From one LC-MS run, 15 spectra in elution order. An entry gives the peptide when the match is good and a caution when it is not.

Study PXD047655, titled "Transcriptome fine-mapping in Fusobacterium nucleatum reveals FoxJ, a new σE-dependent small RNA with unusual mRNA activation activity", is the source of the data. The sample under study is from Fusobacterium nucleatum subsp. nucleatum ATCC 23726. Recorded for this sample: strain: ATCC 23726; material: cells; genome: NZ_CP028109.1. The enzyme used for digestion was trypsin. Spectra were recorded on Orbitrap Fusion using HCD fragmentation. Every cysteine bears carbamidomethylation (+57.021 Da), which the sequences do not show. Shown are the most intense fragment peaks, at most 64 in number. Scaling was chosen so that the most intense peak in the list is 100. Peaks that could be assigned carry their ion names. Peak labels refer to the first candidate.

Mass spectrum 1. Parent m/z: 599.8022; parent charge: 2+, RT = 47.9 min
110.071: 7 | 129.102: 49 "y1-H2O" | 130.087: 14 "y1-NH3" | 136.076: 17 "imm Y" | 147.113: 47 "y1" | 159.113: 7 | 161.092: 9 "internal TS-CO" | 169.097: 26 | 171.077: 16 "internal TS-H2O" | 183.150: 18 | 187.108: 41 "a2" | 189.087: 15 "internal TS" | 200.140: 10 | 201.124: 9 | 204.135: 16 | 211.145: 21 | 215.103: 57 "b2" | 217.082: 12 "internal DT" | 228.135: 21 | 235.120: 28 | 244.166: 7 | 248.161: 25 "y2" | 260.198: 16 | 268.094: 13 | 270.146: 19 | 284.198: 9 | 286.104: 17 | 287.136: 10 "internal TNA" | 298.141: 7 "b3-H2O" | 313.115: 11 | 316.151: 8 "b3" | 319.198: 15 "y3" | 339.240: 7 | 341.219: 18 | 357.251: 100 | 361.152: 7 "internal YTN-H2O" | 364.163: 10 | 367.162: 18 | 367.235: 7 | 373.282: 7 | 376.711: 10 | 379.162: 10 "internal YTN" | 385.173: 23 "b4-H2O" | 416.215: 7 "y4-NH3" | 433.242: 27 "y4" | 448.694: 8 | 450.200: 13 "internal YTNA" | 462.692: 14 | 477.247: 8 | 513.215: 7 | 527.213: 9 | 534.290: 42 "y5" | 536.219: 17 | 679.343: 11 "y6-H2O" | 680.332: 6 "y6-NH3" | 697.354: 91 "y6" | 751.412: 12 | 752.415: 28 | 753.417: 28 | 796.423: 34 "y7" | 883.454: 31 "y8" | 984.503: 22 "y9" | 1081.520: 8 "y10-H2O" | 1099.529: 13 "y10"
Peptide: VDTSVYTNATK
Chance of being right: 99%
Competing matches: none
Calculated monoisotopic mass: 1197.5877 Da
Matched intensity: 55%
Species: Fusobacterium nucleatum
Measured neutral mass: 1197.590 Da

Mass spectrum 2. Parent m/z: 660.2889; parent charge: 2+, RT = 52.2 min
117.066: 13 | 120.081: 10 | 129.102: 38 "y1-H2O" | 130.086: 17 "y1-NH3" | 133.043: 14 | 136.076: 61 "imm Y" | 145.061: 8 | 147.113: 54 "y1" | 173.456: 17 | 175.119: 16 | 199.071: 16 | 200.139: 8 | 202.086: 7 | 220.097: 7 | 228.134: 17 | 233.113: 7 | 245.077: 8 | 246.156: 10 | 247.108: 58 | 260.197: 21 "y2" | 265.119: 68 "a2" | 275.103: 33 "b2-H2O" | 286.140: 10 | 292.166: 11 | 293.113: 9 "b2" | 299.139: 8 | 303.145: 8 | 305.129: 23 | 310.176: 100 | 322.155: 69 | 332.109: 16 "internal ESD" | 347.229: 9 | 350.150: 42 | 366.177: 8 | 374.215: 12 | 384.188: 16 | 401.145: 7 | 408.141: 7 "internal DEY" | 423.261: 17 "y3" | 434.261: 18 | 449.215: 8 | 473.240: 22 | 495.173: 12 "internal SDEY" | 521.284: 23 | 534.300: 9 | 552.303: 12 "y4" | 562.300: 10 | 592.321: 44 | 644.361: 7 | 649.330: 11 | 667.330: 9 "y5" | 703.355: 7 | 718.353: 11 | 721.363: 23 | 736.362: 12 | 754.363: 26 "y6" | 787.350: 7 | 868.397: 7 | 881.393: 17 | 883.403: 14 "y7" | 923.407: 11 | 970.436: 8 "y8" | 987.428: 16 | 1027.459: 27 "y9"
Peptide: EYGSESDEYIK
Chance of being right: 99%
Competing matches: none
Calculated monoisotopic mass: 1318.5565 Da
Matched intensity: 36%
Species: Fusobacterium nucleatum
Measured neutral mass: 1318.563 Da
Further peaks fit a co-eluting peptide: YREISSCSNCEAFQAR, charge 3, m/z 659.96; its peaks: y1 at 175.119, y2 at 246.156, y3 at 374.215, b3 at 449.215, y4 at 521.284, b4 at 562.300, y5 at 592.321, b5 at 649.330, y6 at 721.363, b6 at 736.362, y7 at 881.393

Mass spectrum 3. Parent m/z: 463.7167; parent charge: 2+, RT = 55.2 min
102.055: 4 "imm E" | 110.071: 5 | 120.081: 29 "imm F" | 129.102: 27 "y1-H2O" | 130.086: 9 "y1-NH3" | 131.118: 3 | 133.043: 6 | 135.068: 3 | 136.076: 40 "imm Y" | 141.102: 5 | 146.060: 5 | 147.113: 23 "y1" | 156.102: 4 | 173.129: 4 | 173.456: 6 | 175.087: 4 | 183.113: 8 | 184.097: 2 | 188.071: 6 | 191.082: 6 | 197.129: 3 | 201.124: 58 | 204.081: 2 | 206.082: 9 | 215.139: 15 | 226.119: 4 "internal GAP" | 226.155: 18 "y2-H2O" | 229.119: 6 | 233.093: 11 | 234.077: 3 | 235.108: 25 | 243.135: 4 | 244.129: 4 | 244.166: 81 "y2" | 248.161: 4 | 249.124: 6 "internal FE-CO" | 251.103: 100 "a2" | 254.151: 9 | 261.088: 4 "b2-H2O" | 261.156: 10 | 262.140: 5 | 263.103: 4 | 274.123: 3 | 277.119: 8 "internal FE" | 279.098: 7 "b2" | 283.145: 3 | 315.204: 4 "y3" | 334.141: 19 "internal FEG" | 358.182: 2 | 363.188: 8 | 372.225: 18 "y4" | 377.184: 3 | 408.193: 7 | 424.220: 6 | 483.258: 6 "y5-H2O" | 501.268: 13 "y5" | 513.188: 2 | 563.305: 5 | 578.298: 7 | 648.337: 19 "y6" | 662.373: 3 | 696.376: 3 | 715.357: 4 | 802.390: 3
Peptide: DYFEGAPK
Chance of being right: 99%
Competing matches: none
Calculated monoisotopic mass: 925.4181 Da
Matched intensity: 60%
Species: Fusobacterium nucleatum
Measured neutral mass: 925.419 Da

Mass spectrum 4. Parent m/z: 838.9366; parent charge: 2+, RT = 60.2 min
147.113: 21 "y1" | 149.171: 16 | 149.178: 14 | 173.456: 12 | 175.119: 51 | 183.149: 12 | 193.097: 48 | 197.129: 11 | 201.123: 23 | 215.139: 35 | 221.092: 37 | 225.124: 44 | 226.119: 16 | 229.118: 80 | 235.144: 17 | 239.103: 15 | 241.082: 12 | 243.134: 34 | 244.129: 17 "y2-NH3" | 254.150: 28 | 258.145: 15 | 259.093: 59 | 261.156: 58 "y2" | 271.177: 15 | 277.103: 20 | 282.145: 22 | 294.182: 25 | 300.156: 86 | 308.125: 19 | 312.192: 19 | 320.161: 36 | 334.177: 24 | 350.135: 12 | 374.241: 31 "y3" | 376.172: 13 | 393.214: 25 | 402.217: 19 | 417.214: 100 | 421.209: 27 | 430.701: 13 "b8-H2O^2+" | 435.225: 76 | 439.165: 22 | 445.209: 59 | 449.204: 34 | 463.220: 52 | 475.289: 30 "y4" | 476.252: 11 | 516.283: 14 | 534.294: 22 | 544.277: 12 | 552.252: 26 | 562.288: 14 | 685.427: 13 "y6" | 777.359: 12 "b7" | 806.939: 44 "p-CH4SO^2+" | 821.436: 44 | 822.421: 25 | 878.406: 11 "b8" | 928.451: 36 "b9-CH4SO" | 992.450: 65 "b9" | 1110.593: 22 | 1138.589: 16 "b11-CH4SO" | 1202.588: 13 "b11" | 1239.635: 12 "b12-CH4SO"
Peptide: RSESGM(+15.99)ITNPITLNK
Chance of being right: 99%
Competing matches: none
Calculated monoisotopic mass: 1675.8563 Da
Matched intensity: 21%
Species: Fusobacterium nucleatum
Measured neutral mass: 1675.859 Da

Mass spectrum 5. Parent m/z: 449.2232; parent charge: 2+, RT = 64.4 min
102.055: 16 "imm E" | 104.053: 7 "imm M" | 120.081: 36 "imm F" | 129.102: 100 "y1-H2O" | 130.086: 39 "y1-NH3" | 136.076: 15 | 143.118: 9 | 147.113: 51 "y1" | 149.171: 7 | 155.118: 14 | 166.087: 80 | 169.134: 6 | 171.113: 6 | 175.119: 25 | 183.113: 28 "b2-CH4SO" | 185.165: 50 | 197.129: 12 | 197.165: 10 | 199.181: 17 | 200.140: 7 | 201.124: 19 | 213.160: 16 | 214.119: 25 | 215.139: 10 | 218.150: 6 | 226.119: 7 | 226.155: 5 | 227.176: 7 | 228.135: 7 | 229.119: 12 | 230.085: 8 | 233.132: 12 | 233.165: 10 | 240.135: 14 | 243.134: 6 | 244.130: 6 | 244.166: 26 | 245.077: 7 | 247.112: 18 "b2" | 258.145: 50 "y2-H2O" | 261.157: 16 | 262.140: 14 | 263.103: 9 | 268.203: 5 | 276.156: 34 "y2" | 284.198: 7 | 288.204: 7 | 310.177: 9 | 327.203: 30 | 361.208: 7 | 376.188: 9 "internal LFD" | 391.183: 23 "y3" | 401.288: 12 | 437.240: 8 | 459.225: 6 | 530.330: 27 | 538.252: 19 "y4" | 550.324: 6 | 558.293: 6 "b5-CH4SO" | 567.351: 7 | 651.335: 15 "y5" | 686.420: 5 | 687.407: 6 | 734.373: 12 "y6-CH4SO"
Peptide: VM(+15.99)LFDEK
Chance of being right: 99%
Competing matches: none
Calculated monoisotopic mass: 896.4314 Da
Matched intensity: 42%
Species: Fusobacterium nucleatum
Measured neutral mass: 896.432 Da

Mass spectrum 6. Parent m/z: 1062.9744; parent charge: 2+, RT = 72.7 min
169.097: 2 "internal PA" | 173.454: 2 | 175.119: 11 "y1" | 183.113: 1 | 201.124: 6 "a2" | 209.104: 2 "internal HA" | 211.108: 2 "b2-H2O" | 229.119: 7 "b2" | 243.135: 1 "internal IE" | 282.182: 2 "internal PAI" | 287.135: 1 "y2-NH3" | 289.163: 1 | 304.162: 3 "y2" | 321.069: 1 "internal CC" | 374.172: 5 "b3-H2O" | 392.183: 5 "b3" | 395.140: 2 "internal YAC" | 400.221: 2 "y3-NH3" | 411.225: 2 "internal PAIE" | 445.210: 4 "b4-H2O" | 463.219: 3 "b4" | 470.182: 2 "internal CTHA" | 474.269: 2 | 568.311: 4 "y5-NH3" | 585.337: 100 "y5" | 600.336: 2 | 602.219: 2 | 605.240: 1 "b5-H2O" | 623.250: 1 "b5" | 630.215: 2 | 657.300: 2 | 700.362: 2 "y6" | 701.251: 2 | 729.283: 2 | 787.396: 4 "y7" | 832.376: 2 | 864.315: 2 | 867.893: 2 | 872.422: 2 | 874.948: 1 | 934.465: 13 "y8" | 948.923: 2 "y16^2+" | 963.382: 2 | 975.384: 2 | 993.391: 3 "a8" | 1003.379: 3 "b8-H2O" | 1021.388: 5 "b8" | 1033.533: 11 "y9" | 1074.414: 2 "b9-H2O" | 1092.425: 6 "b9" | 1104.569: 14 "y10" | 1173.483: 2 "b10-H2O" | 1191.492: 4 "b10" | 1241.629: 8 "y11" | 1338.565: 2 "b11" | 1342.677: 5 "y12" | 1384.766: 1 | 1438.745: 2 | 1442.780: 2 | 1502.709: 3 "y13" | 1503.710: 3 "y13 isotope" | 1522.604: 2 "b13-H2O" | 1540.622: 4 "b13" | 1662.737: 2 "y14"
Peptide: EVYACCTHAVFSDPAIER
Chance of being right: 99%
Competing matches: none
Calculated monoisotopic mass: 2123.9405 Da
Matched intensity: 88%
Species: Fusobacterium nucleatum
Measured neutral mass: 2123.934 Da

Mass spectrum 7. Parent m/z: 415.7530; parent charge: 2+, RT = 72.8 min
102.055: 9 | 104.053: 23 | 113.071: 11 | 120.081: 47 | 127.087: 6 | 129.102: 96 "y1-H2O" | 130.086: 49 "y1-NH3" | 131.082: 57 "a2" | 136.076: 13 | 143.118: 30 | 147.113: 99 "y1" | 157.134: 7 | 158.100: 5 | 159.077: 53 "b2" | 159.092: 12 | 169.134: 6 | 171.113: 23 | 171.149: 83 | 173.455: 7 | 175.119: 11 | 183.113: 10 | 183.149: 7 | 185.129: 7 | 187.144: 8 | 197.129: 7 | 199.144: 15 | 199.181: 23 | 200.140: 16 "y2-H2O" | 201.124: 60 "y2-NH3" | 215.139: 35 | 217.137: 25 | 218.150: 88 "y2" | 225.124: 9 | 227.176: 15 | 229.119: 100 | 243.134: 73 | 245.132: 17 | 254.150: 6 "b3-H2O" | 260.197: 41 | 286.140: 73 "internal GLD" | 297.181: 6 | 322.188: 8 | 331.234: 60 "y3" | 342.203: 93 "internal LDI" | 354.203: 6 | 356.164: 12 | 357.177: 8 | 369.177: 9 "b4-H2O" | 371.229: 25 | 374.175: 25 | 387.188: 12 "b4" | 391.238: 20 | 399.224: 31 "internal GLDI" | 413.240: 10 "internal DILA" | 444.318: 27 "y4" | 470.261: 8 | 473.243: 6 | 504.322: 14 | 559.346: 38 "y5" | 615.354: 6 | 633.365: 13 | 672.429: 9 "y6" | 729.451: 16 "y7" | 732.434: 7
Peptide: TGLDILAK
Chance of being right: 99%
Competing matches: none
Calculated monoisotopic mass: 829.4909 Da
Matched intensity: 52%
Species: Fusobacterium nucleatum
Measured neutral mass: 829.491 Da
Further peaks fit a co-eluting peptide: VVELMIK, charge 2, m/z 416.25; its peaks: b2 at 199.144, y2 at 260.197, y3 at 391.238, y4 at 504.322, y5 at 633.365, y6 at 732.434

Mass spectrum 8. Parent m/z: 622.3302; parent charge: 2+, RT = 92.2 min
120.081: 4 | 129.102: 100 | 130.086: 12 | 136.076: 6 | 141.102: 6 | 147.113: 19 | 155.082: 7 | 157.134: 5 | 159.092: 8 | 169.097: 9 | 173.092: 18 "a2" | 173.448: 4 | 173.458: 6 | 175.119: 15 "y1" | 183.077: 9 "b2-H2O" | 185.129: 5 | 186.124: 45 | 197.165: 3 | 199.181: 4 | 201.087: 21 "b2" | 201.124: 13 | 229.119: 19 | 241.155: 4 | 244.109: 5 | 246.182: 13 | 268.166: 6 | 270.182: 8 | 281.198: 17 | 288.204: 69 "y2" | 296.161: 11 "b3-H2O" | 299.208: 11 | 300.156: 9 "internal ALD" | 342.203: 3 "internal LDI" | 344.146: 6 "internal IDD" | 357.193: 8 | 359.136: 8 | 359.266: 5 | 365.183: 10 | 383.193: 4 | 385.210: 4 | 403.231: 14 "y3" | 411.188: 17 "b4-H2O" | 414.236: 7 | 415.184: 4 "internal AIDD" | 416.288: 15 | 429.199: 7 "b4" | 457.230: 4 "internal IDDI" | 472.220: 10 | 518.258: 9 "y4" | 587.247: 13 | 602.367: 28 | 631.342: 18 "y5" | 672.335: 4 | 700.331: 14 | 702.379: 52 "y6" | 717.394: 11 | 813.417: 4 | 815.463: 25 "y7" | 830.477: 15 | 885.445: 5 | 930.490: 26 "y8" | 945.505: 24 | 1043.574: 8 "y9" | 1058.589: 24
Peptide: EALDIAIDDIR
Chance of being right: 99%
Competing matches: none
Calculated monoisotopic mass: 1242.6456 Da
Matched intensity: 38%
Species: Fusobacterium nucleatum
Measured neutral mass: 1242.646 Da
Further peaks fit a co-eluting peptide: GKLDLDWGLVK, charge 2, m/z 622.36; its peaks: y1 at 147.113, b2 at 186.124, y2 at 246.182, b3 at 299.208, y3 at 359.266, b4 at 414.236, y4 at 416.288, y5 at 602.367, y6 at 717.394, y7 at 830.477, b8 at 885.445, y8 at 945.505, y9 at 1058.589

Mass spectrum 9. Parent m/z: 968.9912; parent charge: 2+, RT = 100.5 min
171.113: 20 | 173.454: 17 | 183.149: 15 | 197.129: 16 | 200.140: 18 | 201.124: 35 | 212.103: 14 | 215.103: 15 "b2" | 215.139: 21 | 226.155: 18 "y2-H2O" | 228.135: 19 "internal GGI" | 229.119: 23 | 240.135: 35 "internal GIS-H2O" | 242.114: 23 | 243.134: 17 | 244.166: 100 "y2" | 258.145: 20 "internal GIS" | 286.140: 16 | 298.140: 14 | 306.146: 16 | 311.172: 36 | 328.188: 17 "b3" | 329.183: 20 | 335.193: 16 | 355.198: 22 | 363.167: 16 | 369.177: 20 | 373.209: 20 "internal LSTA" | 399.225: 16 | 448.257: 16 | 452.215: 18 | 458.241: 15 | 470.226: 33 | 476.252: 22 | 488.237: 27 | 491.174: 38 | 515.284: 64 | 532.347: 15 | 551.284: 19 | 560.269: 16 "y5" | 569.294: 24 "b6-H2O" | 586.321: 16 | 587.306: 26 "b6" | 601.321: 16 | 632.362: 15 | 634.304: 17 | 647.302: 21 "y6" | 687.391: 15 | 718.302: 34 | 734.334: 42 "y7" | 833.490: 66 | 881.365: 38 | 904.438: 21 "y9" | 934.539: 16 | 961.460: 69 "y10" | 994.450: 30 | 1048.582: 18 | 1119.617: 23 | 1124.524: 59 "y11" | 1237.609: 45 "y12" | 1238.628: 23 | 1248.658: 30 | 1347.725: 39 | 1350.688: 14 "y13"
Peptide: VDLSTAILYGGISSSNDPK
Chance of being right: 90%
Competing matches: none
Calculated monoisotopic mass: 1935.9789 Da
Matched intensity: 35%
Species: Fusobacterium nucleatum
Measured neutral mass: 1935.968 Da

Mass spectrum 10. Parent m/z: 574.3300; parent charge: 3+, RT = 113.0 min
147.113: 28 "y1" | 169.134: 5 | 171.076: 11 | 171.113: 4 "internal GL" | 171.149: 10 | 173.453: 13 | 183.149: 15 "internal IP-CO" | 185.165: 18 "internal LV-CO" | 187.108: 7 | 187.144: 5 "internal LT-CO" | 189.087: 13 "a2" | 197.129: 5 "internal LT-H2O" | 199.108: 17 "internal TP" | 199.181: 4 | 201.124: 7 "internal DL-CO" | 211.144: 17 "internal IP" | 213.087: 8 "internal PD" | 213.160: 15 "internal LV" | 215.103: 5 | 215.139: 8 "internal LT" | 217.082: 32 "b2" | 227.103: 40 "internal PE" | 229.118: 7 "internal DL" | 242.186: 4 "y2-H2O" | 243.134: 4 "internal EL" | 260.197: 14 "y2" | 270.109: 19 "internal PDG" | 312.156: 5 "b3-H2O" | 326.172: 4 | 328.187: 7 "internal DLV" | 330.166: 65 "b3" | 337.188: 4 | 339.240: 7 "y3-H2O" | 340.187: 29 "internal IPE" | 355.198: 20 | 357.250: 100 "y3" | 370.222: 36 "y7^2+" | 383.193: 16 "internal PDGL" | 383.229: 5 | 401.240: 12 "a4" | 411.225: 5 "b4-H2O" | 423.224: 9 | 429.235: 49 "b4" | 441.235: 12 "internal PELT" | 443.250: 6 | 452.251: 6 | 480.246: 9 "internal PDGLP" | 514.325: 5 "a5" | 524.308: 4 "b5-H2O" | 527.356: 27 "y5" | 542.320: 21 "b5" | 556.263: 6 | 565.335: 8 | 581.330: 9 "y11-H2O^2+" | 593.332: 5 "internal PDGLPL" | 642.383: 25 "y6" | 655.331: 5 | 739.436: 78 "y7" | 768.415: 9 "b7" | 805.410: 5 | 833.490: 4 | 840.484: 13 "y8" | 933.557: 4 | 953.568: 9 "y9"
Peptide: TDLVIPELTPDGLPLK
Chance of being right: 99%
Competing matches: none
Calculated monoisotopic mass: 1719.9659 Da
Matched intensity: 86%
Species: Fusobacterium nucleatum
Measured neutral mass: 1719.968 Da

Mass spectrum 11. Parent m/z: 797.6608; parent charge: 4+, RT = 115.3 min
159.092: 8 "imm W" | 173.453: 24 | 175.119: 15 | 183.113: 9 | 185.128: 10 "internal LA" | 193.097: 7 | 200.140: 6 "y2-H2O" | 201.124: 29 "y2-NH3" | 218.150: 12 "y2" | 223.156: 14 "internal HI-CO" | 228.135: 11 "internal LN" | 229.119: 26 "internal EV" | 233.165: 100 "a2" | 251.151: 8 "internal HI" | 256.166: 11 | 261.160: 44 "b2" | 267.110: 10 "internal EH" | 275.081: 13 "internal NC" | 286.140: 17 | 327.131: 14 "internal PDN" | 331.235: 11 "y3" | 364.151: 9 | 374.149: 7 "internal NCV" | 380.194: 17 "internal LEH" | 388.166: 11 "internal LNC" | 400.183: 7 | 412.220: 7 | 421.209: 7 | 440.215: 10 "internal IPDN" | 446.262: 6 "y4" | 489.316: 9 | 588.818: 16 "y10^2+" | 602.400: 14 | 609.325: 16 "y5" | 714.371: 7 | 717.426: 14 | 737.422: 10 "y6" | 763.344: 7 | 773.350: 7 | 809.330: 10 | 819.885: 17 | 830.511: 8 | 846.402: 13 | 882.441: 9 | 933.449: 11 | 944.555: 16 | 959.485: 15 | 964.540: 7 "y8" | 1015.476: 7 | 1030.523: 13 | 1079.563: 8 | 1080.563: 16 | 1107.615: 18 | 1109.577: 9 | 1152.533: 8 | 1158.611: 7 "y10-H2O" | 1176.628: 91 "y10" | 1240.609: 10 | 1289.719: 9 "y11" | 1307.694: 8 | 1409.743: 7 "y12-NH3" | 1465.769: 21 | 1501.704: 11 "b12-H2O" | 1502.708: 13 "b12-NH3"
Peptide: FLLNCVWDKDEVLEHIPDNIKYDLAK
Chance of being right: 90%
Competing matches: none
Calculated monoisotopic mass: 3186.6060 Da
Matched intensity: 59%
Species: Fusobacterium nucleatum
Measured neutral mass: 3186.614 Da

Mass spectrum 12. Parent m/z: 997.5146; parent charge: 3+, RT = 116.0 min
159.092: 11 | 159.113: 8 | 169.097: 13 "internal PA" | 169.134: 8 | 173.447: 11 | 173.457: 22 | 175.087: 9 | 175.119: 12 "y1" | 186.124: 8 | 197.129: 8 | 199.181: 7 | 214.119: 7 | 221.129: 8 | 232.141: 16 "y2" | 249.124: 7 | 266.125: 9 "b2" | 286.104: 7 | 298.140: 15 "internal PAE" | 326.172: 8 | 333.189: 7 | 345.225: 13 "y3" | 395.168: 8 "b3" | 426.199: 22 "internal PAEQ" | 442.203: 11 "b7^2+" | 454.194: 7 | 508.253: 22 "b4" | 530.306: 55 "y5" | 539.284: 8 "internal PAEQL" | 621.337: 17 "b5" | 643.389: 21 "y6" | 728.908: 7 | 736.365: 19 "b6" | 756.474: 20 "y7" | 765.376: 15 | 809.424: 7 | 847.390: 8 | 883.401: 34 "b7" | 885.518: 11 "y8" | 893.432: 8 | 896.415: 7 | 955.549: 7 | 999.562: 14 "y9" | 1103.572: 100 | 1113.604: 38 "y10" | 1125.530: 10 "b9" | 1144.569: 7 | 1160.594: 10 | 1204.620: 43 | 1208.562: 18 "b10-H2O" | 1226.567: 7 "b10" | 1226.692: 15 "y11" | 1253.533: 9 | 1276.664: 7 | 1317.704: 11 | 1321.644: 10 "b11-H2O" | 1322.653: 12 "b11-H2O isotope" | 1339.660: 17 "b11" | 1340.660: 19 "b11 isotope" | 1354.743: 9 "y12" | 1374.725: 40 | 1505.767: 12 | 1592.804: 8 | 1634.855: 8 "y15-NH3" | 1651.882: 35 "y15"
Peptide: HQEIIDM(+15.99)IETLPAEQLNNELIGQLGR
Chance of being right: 99%
Competing matches: none
Calculated monoisotopic mass: 2989.5179 Da
Matched intensity: 55%
Species: Fusobacterium nucleatum
Measured neutral mass: 2989.522 Da
Further peaks fit a co-eluting peptide: SVDTSMGLTPLQGLMMGTR, charge 2, m/z 997.99; its peaks: y3 at 333.189, y7 at 765.376, y8 at 893.432, y10 at 1103.572, y11 at 1204.620, y12 at 1317.704, y13 at 1374.725, y14 at 1505.767, y15 at 1592.804

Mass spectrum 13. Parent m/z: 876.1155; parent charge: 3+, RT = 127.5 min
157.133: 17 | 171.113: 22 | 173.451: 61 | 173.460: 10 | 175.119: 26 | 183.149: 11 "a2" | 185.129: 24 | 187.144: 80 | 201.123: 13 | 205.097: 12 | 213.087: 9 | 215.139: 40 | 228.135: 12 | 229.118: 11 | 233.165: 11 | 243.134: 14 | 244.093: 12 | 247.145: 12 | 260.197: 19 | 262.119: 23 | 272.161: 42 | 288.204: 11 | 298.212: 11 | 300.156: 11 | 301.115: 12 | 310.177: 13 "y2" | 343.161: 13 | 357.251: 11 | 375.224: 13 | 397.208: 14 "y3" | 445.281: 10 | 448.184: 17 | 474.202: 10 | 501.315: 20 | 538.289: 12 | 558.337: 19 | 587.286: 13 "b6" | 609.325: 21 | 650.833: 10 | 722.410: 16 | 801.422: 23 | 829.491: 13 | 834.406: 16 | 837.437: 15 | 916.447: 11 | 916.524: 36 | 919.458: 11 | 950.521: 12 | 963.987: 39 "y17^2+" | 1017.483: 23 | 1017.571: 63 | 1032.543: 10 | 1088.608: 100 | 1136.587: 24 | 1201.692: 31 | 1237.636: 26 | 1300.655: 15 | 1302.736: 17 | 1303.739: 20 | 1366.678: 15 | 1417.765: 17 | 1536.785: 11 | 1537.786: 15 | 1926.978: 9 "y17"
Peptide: IPTGSMIPTIEVGDRVFADMVSYK
Chance of being right: 60%
Competing matches: anything else - 40%
Measured neutral mass: 2625.325 Da
Further peaks fit a co-eluting peptide: FGGADTLATSNTIAAAIR, charge 2, m/z 875.46; its peaks: y1 at 175.119, b2 at 205.097, b3 at 262.119, y2 at 288.204, b5 at 448.184, y5 at 501.315, y8 at 829.491, b9 at 834.406, y9 at 916.524, y10 at 1017.571, y11 at 1088.608, y12 at 1201.692, y13 at 1302.736, y14 at 1417.765

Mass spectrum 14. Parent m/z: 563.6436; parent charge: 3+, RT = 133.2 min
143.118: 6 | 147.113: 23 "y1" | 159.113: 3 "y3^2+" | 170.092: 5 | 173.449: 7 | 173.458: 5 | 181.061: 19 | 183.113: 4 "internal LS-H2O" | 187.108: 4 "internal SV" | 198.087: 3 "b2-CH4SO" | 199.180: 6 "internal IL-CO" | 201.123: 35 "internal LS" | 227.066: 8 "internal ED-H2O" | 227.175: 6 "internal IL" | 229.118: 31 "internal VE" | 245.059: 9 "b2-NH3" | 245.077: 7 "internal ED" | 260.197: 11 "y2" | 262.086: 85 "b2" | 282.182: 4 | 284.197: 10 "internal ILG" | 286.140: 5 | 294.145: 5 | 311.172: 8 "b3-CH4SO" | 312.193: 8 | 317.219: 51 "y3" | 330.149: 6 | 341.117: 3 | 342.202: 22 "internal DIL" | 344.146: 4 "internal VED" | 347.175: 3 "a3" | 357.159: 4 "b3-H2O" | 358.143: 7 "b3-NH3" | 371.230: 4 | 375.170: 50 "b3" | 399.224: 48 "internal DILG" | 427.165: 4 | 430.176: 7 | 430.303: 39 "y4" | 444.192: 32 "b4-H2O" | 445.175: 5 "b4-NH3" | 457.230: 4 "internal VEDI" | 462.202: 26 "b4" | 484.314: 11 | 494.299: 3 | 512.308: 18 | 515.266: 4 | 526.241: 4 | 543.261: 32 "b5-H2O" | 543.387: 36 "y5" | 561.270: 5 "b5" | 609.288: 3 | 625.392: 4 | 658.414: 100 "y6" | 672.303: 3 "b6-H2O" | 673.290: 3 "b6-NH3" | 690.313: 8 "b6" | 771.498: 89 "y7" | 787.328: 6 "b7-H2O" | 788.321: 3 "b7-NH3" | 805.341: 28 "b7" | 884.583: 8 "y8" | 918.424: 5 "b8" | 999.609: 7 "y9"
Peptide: NM(+15.99)LSVEDILDILGIK
Chance of being right: 98%
Competing matches: none
Calculated monoisotopic mass: 1687.9066 Da
Matched intensity: 87%
Species: Fusobacterium nucleatum
Measured neutral mass: 1687.909 Da

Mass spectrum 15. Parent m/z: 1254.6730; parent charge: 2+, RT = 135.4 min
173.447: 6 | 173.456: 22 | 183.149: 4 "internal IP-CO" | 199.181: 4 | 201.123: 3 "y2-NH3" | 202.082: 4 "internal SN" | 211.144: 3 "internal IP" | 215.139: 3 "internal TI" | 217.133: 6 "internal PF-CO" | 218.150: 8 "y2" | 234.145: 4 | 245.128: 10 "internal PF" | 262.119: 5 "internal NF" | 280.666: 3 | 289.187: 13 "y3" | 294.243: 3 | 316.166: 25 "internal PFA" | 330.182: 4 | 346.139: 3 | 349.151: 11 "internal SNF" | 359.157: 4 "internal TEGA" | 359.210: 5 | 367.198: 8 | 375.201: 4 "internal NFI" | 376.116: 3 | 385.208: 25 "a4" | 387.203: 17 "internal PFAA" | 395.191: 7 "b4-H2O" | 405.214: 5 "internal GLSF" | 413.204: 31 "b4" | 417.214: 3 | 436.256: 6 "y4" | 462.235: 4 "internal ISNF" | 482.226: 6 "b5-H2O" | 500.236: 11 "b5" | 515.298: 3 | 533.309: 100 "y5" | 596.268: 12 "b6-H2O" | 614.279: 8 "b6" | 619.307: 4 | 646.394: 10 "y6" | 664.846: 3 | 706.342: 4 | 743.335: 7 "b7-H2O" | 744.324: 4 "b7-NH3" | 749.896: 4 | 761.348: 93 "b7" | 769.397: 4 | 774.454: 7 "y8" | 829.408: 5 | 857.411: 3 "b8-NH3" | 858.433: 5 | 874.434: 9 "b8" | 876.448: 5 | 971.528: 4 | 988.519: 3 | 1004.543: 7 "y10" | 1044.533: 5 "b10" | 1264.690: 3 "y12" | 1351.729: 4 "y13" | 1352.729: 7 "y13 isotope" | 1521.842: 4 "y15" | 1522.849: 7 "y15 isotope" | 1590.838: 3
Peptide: (-17.03)-QSTISNFILGLSFITEGAIPFAAK
Chance of being right: 99%
Competing matches: none
Calculated monoisotopic mass: 2507.3312 Da
Matched intensity: 81%
Species: Fusobacterium nucleatum
Measured neutral mass: 2507.331 Da